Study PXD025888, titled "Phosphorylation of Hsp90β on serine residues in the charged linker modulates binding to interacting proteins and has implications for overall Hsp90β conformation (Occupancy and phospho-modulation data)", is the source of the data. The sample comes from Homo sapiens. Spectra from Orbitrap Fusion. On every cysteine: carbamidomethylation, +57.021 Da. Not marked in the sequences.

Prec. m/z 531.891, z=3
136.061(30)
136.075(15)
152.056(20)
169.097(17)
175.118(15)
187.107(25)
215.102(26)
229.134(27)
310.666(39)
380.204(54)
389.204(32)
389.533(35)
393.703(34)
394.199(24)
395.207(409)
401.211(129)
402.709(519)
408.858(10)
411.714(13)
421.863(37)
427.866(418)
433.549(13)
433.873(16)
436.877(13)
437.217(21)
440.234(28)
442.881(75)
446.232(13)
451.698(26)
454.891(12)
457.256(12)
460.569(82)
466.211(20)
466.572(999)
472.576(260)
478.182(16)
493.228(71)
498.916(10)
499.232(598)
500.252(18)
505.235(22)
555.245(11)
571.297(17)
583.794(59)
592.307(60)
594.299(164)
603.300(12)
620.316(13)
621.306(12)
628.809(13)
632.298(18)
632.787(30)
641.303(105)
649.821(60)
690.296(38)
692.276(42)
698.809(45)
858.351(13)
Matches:
  VDGPRS(+79.97)PSYGRS(+79.97)R - likely
  VDGPRS(+79.97)PS(+79.97)YGRSR - unlikely
Protein match: Serine/arginine-rich splicing factor 1 (SRSF1, Q07955); Protein positions: 194-206; Measured neutral mass: 1592.651 Da
Peaks accounted for, taking the likeliest candidate: 175.12: y1, 555.25: y4, 451.70: y7^2, 690.30: y11^2, 215.10: b2, 692.28: b6, 457.26: y4-H3PO4, 229.13: y4-H3PO4^2, 620.32: y5-H3PO4, 310.67: y5-H3PO4^2, 402.71: y7-H3PO4^2, 641.30: y11-H3PO4^2, 698.81: y12-H3PO4^2, 594.30: b6-H3PO4, 858.35: b8-H2O, 187.11: a2, 499.23: precursor-H3PO4^3, 478.18: internal-GPRS(+79.97), 136.08: imm Y